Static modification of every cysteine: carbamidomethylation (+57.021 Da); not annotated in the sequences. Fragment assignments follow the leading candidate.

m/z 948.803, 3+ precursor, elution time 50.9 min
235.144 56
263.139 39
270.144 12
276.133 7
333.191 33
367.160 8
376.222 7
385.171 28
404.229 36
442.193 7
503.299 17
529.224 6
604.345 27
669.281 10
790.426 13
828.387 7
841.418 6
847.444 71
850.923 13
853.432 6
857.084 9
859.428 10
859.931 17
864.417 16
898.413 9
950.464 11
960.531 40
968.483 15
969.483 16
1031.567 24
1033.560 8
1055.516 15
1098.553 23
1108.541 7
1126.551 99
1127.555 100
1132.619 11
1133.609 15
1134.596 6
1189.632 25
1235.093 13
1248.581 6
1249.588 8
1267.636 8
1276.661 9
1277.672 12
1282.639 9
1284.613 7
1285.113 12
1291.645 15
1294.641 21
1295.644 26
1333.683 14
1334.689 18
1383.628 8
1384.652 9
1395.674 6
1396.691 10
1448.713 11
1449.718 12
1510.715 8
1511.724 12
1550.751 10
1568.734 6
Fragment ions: y2 +WK (333.191), y3 +A (404.229), y4 +V (503.299), y5 +T (604.345), y6 +W (790.426), y7 +G (847.444), y8 +L (960.531), y9 +A (1031.567), y10 +T (1132.619), y11 +G (1189.632), y12 +S (1276.661), y13 +G (1333.683), y14 +D (1448.713), y17++ +PAT (859.428), b2 +YV (263.139), b3 +L (376.222), b8 (968.483), b9 +S (1055.516), b10 +A (1126.551), b12 +PA (1294.641), b14 +TD (1510.715), y17-NH3++ (850.923), b8-H2O (950.464), b10-H2O (1108.541), b18-NH3++ (898.413), a2 (235.144), a10 (1098.553), int PAT (270.144), int PATD (385.171), int PATDG (442.193), int PATDGS (529.224), y17++ isotope (859.931), b8 isotope (969.483), b10 isotope (1127.555), y12 isotope (1277.672), b12 isotope (1295.644), y13 isotope (1334.689), y14 isotope (1449.718), b14 isotope (1511.724)
Leading candidate: YVLTGRYDSAPATDGSGTALGWTVAWK isolated at M+1
Confidence: 40%
Precursor neutral mass: 2843.387 Da (M+1 peak)

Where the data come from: Sample from Homo sapiens. Conditions of this sample: strain: M9-ENL1; material: cell lysate; extract: neutravidin pull-down with biotinylated micheliolide probe. Protease: trypsin. Note that the data were acquired on Q Exactive Plus with HCD fragmentation.